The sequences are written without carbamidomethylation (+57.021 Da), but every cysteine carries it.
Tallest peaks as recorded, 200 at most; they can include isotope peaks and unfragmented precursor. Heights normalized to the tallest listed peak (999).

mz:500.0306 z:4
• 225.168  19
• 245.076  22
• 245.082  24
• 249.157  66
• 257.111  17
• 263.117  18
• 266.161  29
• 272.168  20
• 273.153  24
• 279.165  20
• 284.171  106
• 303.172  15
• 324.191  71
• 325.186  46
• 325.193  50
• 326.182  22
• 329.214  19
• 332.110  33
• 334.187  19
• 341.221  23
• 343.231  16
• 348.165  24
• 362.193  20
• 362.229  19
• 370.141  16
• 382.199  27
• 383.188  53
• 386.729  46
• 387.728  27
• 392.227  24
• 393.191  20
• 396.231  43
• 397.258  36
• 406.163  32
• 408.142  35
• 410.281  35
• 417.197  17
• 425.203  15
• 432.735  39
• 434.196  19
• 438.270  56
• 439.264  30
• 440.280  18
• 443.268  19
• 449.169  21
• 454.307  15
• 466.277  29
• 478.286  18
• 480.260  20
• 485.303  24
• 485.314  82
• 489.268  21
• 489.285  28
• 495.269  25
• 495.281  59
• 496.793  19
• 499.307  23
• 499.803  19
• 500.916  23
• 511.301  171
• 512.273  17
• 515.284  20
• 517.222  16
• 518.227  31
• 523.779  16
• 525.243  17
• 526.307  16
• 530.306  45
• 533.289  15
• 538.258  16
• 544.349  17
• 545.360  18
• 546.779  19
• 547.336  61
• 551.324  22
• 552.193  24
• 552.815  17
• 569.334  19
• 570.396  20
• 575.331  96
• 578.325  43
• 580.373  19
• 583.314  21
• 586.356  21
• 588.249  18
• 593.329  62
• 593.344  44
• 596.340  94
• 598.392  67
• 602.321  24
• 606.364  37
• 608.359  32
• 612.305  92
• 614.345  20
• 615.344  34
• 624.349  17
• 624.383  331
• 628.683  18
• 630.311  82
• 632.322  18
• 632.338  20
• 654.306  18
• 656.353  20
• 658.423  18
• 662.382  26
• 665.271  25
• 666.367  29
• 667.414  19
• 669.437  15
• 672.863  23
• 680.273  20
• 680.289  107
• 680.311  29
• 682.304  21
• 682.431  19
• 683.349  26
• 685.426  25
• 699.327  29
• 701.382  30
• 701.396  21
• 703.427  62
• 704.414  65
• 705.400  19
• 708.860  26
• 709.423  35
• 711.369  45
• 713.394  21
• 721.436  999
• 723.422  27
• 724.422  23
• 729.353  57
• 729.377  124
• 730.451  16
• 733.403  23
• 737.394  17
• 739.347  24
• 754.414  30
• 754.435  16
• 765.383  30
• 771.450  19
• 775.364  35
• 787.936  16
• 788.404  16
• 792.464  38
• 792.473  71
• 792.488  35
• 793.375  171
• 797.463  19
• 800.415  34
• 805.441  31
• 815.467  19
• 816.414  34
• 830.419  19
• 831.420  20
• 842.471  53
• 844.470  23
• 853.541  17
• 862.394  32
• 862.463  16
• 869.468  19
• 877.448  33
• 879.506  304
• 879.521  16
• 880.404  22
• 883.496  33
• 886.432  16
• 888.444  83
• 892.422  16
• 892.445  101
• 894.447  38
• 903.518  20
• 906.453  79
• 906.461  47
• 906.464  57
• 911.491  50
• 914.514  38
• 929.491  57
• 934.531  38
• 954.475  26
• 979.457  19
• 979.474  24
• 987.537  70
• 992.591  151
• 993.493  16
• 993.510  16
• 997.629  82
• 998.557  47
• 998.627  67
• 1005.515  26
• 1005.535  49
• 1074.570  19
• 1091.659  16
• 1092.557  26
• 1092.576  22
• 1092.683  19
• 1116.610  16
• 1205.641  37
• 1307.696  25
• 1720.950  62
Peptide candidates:
- IYDESGKLVLSAPLNIHK (almost certain)
Modified residues: none
Formula: C91H149N23O27
Matched intensity: 39%
Source protein: T9SS C-terminal target domain-containing protein (D1632_17690, A0A3M7L7F5)
Protein positions: 227-244
Organism: Chryseobacterium nematophagum
Neutral mass: 1996.093 Da
Order not fixed by the main ion series: D3-G6, H17-K18
Fragment assignments: {"245.076": "int DE", "249.157": "a2", "266.161": "y2-H2O", "284.171": "y2", "325.186": "int PLN", "332.110": "int DES", "341.221": "int LNI", "397.258": "y3", "408.142": "int YDE", "438.270": "int PLNI", "496.793": "y9(2+)", "511.301": "y4", "575.331": "int PLNIH", "624.383": "y5", "628.683": "y17(3+)", "665.271": "b6", "704.414": "y6-NH3", "721.436": "y6", "765.383": "a7", "775.364": "b7-H2O", "792.473": "y7", "793.375": "b7", "879.506": "y8", "888.444": "b8-H2O", "906.461": "b8", "992.591": "y9", "1005.535": "b9", "1091.659": "y10", "1205.641": "b11", "1720.950": "y16"}

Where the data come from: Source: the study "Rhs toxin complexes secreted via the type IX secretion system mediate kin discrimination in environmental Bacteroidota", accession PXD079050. The sample derives from Chryseobacterium nematophagum. Sample conditions: material: culture supernatant (secreted proteins); genotype: wild type; time: overnight culture; extract: TCA precipitation. Peptides were produced with trypsin as the protease. Which instrument? timsTOF HT.